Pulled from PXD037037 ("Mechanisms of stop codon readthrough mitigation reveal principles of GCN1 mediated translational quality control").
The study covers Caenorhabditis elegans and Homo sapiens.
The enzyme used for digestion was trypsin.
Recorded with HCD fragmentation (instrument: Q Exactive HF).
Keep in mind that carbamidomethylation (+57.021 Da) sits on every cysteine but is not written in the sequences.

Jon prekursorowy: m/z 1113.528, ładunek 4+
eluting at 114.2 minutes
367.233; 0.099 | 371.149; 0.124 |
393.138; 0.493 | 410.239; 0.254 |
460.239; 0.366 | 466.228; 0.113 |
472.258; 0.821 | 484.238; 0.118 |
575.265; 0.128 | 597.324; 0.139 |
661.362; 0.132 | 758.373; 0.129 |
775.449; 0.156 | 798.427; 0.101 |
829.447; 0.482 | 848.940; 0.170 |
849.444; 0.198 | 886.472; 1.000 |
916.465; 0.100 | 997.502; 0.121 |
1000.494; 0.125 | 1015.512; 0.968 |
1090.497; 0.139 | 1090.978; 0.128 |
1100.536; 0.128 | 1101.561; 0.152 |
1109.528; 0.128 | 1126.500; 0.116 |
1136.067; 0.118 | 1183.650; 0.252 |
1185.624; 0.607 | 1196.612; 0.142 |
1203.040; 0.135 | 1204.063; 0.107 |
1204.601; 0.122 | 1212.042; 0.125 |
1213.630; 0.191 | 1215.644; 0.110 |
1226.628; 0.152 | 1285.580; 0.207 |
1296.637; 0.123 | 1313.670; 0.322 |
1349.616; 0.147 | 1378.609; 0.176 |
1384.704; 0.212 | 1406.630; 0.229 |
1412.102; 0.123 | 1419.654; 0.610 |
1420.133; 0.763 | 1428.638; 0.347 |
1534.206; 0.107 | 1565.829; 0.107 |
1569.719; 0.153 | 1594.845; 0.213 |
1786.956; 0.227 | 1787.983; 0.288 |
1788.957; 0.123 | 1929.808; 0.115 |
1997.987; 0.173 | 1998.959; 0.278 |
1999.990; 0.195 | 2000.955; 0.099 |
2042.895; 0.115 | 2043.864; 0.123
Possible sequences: {"EMQENDASMRDVVFNYLHATAFQGTPLAQAVEGPSENVRK as its M+1 isotope": 0.30, "EMQENDASMRDVVFNYLHATAFQ(+0.98)GTPLAQAVEGPSENVRK": 0.25}
The extra dalton could be deamidation or an isotope peak.
Interpreted peaks (best match):
ion	m/z
y7	829.447
y8	886.472
y9	1015.512
y11	1185.624
y12	1313.670
y13	1384.704
y15	1594.845
y23++	1204.601
b16	1929.808
b17	2042.895
b18++	1090.497
b21++	1212.042
b22++	1285.580
b23++	1349.616
b25++	1428.638
y9-H2O	997.502
y12-NH3	1296.637
b21-H2O++	1203.040
b25-H2O++	1419.654
b25-NH3++	1420.133
internal PLAQ	410.239